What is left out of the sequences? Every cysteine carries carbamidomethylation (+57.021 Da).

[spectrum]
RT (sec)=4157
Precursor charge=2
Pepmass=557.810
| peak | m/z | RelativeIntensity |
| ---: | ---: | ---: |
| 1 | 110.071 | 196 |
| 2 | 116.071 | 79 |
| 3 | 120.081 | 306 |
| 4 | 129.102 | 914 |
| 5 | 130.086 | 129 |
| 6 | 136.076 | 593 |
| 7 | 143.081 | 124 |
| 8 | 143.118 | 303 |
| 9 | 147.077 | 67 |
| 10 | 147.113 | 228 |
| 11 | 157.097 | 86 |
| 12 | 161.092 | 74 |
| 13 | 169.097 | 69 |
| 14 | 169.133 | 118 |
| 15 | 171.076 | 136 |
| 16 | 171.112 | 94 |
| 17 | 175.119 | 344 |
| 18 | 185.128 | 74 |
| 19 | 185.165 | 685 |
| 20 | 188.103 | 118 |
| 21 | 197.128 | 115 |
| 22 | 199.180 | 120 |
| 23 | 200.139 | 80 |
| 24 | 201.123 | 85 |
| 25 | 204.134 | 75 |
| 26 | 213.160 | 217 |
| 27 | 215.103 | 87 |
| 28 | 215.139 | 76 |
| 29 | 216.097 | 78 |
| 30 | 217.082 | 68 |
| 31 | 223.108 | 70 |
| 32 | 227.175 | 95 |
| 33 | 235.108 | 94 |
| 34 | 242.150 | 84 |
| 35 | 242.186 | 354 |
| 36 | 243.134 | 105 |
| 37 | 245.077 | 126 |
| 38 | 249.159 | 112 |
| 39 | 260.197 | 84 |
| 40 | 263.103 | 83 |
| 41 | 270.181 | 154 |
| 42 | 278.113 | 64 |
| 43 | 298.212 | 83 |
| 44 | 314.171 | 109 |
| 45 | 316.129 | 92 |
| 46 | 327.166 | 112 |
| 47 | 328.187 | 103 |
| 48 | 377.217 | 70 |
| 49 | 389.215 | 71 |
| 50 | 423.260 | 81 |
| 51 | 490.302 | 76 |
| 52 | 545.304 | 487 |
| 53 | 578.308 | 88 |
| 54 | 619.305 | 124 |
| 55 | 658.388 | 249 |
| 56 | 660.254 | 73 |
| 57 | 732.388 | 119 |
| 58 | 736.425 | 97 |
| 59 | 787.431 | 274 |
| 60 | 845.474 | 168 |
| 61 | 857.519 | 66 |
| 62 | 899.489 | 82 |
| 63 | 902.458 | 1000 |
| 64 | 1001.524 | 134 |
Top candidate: LVDELGVVDR
Probability: 99%
Also possible: none close
PTMs: none; Formula: C48H83N13O17; Share of listed intensity explained: 35%; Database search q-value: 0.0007; Protein match: Mitofusin 2 (MFN2, A0AAF6DM48); Protein positions: 302-311; Species: Bos taurus; Neutral mass: 1113.605 Da; Specificity: one end was not made by the enzyme
Annotated peaks: 175.119 y1, 185.165 a2, 213.160 b2, 270.181 LGV internal, 314.171 VVD internal, 328.187 b3, 389.215 y3, 545.304 y5, 658.388 y6, 787.431 y7, 902.458 y8, 1001.524 y9

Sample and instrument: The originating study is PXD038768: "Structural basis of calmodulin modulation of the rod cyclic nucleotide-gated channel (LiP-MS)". Sampled organism(s): Bos taurus. Sample details: material: rod outer segment membranes. Cleaved with trypsin. Spectra from Orbitrap Exploris 480, fragmentation method HCD.